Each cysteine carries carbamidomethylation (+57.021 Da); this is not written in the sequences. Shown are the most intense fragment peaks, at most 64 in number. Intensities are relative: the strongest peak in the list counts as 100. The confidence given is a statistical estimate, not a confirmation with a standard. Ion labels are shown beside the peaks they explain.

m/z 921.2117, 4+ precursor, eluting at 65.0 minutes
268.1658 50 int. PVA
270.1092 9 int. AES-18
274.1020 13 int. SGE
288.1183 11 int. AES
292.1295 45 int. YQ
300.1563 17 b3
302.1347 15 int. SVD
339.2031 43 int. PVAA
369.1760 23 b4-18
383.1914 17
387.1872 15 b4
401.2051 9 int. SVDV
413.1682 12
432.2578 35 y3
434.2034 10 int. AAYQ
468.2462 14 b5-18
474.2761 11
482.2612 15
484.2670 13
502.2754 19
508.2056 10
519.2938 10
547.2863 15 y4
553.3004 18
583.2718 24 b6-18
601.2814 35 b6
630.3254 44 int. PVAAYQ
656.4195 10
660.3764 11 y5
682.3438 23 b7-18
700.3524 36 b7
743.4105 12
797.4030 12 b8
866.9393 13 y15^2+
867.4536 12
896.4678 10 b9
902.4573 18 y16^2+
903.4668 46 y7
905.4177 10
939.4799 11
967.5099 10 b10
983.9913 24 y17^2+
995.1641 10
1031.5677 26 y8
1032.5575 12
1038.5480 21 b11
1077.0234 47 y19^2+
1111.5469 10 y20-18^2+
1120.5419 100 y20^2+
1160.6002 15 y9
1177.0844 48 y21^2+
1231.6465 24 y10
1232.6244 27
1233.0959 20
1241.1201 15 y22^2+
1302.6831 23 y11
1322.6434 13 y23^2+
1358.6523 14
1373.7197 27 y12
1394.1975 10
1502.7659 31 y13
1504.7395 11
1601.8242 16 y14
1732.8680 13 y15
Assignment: VAESVDVPVAAYQISGEYAMVEAAAEKGWIDREK
ID confidence: very strong, 99%
Modified residues: none; Calculated monoisotopic mass: 3680.8032 Da; Precursor mass error: +3.9 ppm; Bonds covered: 26 of 33; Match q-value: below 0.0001; Precursor neutral mass: 3680.818 Da

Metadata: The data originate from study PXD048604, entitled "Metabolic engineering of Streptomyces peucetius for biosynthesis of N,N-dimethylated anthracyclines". The origin of the sample is Streptomyces peucetius subsp. caesius. The protease used was trypsin. Instrument = Q Exactive HF; fragmentation = HCD.